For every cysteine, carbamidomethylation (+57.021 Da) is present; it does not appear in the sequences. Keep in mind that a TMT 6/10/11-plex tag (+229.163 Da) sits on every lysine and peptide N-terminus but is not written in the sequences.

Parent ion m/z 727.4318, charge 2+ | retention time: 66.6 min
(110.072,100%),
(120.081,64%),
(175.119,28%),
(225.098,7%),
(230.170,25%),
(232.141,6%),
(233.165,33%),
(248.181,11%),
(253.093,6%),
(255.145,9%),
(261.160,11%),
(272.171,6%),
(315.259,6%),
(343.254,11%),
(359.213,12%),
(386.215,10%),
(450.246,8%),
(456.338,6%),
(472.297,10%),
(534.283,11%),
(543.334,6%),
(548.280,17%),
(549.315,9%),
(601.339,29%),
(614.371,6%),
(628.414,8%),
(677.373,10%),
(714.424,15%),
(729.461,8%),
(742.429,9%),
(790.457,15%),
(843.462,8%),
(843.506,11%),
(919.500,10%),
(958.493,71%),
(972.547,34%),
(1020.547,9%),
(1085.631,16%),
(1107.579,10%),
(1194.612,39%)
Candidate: LIIEAAIDNPR (prob. 0.90)
Monoisotopic mass: 1452.8503 Da
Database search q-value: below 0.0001
Precursor neutral mass: 1452.849 Da
Order not shown by the fragments: I3-D8
Peak assignments: 175.119 y1, 230.170 tag ion, 255.145 y2-NH3, 272.171 y2, 315.259 a1, 343.254 b1, 386.215 y3, 456.338 b2
Likely co-fragmented peptide: EIELEDHIENTGVALIR, charge 3, m/z 727.40; its peaks: 472.297 b2, 601.339 b3, 628.414 y6, 714.424 b4, 729.461 y7, 843.462 b5, 843.506 y8, 958.493 b6, 972.547 y9, 1085.631 y10

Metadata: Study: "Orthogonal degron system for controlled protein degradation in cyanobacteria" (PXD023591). Biological source: Synechococcus elongatus PCC 7942 = FACHB-805. Sample conditions: strain: PCC 7942; method: TMT labelling, nanoLC-MS/MS Q Exactive HF-X, HCD DDA; mixed conditions: uninduced, 2 h induced, 4 h induced degron system (3 replicates each). Protein cleavage by trypsin.